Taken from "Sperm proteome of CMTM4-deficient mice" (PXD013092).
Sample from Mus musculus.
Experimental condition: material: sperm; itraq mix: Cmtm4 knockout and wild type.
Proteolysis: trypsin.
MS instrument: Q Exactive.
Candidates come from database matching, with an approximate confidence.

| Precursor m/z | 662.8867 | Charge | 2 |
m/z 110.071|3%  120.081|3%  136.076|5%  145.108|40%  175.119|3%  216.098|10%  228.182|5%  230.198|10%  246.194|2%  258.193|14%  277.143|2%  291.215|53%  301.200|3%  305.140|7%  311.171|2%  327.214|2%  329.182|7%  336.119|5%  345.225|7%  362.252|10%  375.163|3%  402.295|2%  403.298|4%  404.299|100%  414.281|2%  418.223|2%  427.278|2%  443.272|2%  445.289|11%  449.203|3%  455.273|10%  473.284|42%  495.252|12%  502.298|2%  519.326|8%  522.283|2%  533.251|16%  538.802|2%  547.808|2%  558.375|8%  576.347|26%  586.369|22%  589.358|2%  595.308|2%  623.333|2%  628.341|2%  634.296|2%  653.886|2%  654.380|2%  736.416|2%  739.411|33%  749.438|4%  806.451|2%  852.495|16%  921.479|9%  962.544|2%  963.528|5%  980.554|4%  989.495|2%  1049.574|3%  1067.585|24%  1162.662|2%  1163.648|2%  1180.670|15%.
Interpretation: (itraq4)-ISQLYGDLK(itraq4)
P(correct): 99%
PTMs: an iTRAQ 4-plex tag on the N-terminus and an iTRAQ 4-plex tag on K9; Formula: C55[13C]6H101N13[15N]2O17; Mass error: -4.0 ppm; Bonds covered: 8 of 8; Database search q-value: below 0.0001; Organism: Mus musculus; Precursor neutral mass: 1323.759 Da; Order not shown by the fragments: none
Matched peaks: [(136.076, "immonium Y"), (145.108, "tag ion"), (216.098, "SQ internal"), (230.198, "a1"), (258.193, "b1"), (291.215, "y1"), (311.171, "SQL-H2O internal"), (327.214, "b2-H2O"), (329.182, "SQL internal"), (336.119, "YGD internal"), (345.225, "b2"), (404.299, "y2"), (445.289, "a3"), (449.203, "LYGD internal"), (455.273, "b3-H2O"), (473.284, "b3"), (502.298, "y3-NH3"), (519.326, "y3"), (558.375, "a4"), (576.347, "y4"), (586.369, "b4"), (653.886, "p-H2O++"), (654.380, "p-NH3++"), (739.411, "y5"), (749.438, "b5"), (806.451, "b6"), (852.495, "y6"), (921.479, "b7"), (962.544, "y7-H2O"), (963.528, "y7-NH3"), (980.554, "y7"), (1049.574, "y8-H2O"), (1067.585, "y8")]